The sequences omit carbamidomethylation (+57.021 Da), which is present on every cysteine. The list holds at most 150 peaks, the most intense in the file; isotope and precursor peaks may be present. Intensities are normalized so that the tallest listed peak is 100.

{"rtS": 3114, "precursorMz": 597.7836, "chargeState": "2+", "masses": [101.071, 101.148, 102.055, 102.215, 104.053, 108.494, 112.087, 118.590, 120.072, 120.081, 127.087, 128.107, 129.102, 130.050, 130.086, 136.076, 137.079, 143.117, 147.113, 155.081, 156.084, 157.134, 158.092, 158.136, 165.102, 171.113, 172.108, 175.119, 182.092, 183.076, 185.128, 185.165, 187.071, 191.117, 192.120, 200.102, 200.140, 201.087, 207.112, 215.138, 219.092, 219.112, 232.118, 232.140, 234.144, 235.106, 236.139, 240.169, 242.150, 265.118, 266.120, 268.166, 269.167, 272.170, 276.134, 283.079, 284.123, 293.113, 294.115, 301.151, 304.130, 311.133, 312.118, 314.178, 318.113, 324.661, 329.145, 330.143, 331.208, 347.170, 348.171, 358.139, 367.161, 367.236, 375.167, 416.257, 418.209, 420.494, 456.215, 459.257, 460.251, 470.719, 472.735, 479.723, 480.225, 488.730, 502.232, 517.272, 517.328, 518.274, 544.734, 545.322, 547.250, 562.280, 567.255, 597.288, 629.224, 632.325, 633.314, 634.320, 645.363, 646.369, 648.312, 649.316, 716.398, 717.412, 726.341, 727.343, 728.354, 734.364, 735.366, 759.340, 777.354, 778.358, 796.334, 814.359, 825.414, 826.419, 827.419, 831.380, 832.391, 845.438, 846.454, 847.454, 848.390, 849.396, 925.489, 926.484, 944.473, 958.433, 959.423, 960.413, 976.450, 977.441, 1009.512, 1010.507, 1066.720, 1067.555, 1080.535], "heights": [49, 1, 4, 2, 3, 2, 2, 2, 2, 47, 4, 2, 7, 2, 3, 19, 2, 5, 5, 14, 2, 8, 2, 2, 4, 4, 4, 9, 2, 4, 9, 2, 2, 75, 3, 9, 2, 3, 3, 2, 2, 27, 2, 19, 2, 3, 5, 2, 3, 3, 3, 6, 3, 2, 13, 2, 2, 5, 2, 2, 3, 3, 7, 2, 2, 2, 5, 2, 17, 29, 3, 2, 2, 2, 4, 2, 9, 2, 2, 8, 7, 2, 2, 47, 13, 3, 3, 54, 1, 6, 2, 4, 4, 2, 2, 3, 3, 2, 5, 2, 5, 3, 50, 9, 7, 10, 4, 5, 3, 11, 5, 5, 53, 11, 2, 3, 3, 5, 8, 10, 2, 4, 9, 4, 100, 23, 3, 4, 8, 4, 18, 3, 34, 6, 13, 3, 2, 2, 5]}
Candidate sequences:
  AFQAEMGEVGR - 0.99
Calculated mass: 1193.5499 Da | Mass error: +2.3 ppm | Neutral mass: 1193.553 Da | Residues the ladder does not order: A1-F2
Annotated peaks:
  175.119 y1 +R
  232.140 y2 +G
  331.208 y3 +V
  460.251 y4 +E
  517.272 y5 +G
  648.312 y6 +M
  324.661 y6++
  777.354 y7 +E
  848.390 y8 +A
  976.450 y9 +Q
  488.730 y9++
  219.112 b2 +AF
  347.170 b3 +Q
  418.209 b4 +A
  547.250 b5 +E
  158.092 y1-NH3
  314.178 y3-NH3
  759.340 y7-H2O
  958.433 y9-H2O
  959.423 y9-NH3
  479.723 y9-H2O++
  330.143 b3-NH3
  191.117 a2
  172.108 internal QA-CO
  183.076 internal AE-H2O
  187.071 internal GE
  200.102 internal QA
  201.087 internal AE
  276.134 internal FQ
  311.133 internal QAE-H2O
  318.113 internal EMG
  329.145 internal QAE
  101.071 immonium Q
  102.055 immonium E
  104.053 immonium M
  112.087 immonium R-NH3
  120.081 immonium F
  192.120 a2 iso1
  348.171 b3 iso1
  480.225 y9-H2O++ iso1
  518.274 y5 iso1
  649.316 y6 iso1
  778.358 y7 iso1
  849.396 y8 iso1

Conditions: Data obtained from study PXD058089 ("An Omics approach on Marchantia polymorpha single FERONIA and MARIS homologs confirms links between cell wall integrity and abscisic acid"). organism=Marchantia polymorpha. Sample conditions: run type: fraction series; material: thallus with rhizoids; pooled conditions: Tak-1, Tak-2, Mpfer-1, Mpmri-1; extract: strong cation exchange fractionation; fraction: SCX fraction 6. Proteolysis: trypsin. Tandem mass spectra were obtained on Q Exactive Plus by means of HCD fragmentation.